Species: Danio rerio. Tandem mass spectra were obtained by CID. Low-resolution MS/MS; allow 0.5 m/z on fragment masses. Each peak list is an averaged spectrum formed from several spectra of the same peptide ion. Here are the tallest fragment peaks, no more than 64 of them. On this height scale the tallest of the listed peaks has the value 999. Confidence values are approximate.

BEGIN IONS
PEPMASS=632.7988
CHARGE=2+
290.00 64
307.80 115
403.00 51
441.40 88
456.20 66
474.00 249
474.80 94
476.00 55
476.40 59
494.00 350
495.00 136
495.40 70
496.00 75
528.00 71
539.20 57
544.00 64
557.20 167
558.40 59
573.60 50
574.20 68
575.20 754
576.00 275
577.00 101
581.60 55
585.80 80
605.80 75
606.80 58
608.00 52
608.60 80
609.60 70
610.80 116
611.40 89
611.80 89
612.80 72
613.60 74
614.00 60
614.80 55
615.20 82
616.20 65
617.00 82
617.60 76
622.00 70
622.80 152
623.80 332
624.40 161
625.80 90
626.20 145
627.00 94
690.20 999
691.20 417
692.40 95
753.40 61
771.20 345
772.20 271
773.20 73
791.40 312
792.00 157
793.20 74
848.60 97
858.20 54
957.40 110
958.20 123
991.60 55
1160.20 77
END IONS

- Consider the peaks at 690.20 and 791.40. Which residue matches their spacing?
  The gap is 101.20, which matches threonine (T), residue mass 101.05.

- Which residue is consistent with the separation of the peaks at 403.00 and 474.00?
  The difference is 71.00, which corresponds to alanine (A), residue mass 71.04.

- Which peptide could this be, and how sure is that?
  1. SVSEATPVSVSDS 0.99

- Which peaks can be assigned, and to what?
  290.00 y3-H2O
307.80 y3
403.00 b4
456.20 b5-H2O
474.00 b5
494.00 y5
495.00 y5 M+1
557.20 b6-H2O
575.20 b6
623.80 prec-H2O^2+
690.20 y7
691.20 y7 M+1
771.20 b8
791.40 y8
858.20 b9
957.40 b10

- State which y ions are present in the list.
  y3, y5, y7 and y8.

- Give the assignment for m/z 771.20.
  At m/z 771.20: b8, corresponding to the first 8 residues (SVSEATPV), charge 1+.

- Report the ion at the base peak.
  Peak at m/z 690.20, assigned y7: the last 7 residues (PVSVSDS), charge 1+.

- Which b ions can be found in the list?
  b4, b5, b6, b8, b9 and b10.